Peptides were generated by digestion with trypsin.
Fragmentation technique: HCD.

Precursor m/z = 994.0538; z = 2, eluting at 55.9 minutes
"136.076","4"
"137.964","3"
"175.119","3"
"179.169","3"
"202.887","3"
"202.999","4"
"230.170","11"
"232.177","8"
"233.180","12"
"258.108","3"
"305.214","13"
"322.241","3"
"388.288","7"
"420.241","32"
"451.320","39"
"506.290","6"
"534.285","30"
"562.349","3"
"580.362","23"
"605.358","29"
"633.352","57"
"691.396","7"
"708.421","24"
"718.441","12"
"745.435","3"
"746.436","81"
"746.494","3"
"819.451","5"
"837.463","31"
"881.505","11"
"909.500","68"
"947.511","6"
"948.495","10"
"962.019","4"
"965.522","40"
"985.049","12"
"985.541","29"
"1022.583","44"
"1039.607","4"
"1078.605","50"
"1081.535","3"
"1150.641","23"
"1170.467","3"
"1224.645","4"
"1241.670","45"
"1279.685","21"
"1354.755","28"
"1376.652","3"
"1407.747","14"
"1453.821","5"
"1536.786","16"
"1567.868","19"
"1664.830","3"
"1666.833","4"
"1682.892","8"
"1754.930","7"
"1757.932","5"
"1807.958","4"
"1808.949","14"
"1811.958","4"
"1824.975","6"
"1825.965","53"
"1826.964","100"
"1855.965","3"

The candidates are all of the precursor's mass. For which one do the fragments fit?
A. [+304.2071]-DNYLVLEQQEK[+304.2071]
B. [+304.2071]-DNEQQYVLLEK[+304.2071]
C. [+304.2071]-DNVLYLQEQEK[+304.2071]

C
Matched b and y ions: 14 for A, 8 for B and 20 for C.

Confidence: 0.99
Fragment matches:
451.320 → y1
580.362 → y2
708.421 → y3
837.463 → y4
965.522 → y5
1078.605 → y6
1241.670 → y7
1354.755 → y8
1453.821 → y9
1567.868 → y10
420.241 → b1
534.285 → b2
633.352 → b3
746.436 → b4
909.500 → b5
1022.583 → b6
1150.641 → b7
1279.685 → b8
1407.747 → b9
1536.786 → b10
562.349 → y2-H2O
691.396 → y3-NH3
819.451 → y4-H2O
947.511 → y5-H2O
948.495 → y5-NH3
1224.645 → y7-NH3
506.290 → a2
605.358 → a3
718.441 → a4
881.505 → a5
985.049 → p-H2O++
985.541 → p-NH3++
258.108 → internal QE
136.076 → imm Y
305.214 → intact tag